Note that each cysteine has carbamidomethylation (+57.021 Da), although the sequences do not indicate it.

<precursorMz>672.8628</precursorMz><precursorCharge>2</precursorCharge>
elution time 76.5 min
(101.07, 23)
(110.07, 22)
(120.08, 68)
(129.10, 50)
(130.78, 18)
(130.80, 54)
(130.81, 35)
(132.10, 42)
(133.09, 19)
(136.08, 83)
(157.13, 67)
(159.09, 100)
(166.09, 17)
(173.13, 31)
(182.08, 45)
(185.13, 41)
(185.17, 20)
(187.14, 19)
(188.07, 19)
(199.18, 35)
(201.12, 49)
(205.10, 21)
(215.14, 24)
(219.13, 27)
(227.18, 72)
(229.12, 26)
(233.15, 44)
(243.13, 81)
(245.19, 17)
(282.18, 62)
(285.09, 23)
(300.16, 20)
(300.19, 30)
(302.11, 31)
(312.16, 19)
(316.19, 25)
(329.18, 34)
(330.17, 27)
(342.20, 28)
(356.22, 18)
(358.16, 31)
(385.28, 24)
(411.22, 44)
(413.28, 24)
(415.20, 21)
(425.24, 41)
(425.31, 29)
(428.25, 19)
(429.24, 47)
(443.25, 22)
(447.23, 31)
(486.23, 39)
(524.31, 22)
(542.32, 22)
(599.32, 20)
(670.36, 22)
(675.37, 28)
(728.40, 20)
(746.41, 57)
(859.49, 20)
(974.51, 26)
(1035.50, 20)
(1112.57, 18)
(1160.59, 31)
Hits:
1. ALWDLAADKQTL (0.99)
PTMs: none; Monoisotopic mass: 1343.7085 Da; Error: +1.9 ppm; Cleavages seen: 7 of 11; From protein: 26S proteasome regulatory subunit 7 (PSMC2, P35998); Protein positions: 76-87; Protein's organism: Homo sapiens; Observed mass: 1343.711 Da
Peak labels:
* 101.07 = imm. Q
* 132.10 = y(1)
* 157.13 = a(2)
* 159.09 = imm. W
* 185.13 = b(2)
* 215.14 = y(2)-H2O
* 233.15 = y(2)
* 300.16 = internal DLA
* 329.18 = y(6)-H2O^2
* 415.20 = internal LWD
* 486.23 = b(4)
* 599.32 = b(5)
* 670.36 = b(6)
* 675.37 = y(6)
* 728.40 = y(7)-H2O
* 746.41 = y(7)
* 859.49 = y(8)
* 974.51 = y(9)
* 1112.57 = b(10)
* 1160.59 = y(10)

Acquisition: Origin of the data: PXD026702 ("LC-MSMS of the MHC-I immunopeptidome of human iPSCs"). Material from Homo sapiens was analysed. Undigested sample; no protease applied. The instrument in this experiment was Q Exactive HF.